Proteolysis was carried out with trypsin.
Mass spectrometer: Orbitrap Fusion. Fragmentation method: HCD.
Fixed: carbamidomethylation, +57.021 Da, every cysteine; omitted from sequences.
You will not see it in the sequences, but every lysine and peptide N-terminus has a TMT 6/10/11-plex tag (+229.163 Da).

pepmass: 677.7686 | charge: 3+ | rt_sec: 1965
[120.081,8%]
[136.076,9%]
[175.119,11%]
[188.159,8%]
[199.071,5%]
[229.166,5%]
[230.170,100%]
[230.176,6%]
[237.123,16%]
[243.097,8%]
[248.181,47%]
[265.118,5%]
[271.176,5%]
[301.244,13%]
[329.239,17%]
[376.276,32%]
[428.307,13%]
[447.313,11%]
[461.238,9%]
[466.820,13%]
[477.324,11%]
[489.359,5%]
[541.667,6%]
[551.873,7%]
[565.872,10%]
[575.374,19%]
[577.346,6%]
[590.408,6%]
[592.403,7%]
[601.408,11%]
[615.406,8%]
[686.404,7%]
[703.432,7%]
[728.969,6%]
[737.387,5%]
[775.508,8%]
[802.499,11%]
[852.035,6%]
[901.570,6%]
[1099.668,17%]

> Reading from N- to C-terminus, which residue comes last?
K (lysine).

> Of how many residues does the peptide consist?
A total of 12 residues.

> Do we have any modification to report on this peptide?
No modifications to list.

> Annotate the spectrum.
y1 (376.276); y2 (447.313); y4 (703.432); y5 (802.499); y6 (901.570); y8 (1099.668); y11++ (852.035); b1 (329.239); b2 (428.307); b3 (575.374); b4++ (466.820); b6++ (565.872); b7++ (615.406); b9++ (728.969); y4-NH3 (686.404); a1 (301.244); immonium F (120.081); intact tag (230.170)

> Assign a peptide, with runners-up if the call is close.
VVFKPTVVQQAK (99%)

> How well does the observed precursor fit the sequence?
Computed m/z 677.7693, giving -1.0 ppm error.

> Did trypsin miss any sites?
None were missed.

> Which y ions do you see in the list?
y1, y2, y4, y5, y6, y8 and y11.

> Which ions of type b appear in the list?
b1, b2, b3, b4, b6, b7 and b9.